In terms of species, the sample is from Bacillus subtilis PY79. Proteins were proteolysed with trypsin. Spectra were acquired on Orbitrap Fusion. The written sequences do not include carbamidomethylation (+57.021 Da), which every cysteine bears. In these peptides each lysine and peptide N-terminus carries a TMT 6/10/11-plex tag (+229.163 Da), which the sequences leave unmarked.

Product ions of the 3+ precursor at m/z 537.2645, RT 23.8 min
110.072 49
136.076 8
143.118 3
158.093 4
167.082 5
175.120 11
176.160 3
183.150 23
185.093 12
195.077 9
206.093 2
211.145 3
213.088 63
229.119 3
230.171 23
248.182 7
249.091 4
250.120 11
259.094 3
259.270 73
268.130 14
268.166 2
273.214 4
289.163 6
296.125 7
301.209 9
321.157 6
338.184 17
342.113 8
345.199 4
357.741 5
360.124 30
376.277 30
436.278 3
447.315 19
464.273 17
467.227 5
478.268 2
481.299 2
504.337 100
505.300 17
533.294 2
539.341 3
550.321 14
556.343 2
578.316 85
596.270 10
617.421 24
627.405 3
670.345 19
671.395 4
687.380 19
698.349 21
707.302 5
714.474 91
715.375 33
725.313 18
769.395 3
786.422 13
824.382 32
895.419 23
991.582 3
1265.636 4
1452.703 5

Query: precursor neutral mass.
Neutral mass = 3 × (m/z − 1.00728) = 1608.772 Da.

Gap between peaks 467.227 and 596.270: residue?
The interval measures 129.043 and matches glutamate (E), residue mass 129.043.

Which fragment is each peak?
110.072 -> H immonium | 136.076 -> Y immonium | 158.093 -> y1-NH3 | 175.120 -> y1 | 230.171 -> whole tag | 273.214 -> a1 | 301.209 -> b1 | 321.157 -> y2-NH3 | 338.184 -> y2 | 436.278 -> a2 | 464.273 -> b2 | 467.227 -> y3 | 550.321 -> a3 | 578.316 -> b3 | 596.270 -> y4 | 687.380 -> a4 | 698.349 -> b4-NH3 | 707.302 -> y5-H2O | 715.375 -> b4 | 725.313 -> y5 | 824.382 -> y6 | 895.419 -> y7

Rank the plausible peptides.
AYNHAVEEEYR, probability 99%

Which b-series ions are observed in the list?
b1, b2, b3 and b4.

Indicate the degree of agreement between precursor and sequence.
Referenced to the computed m/z of 537.2651, the error is -1.2 ppm.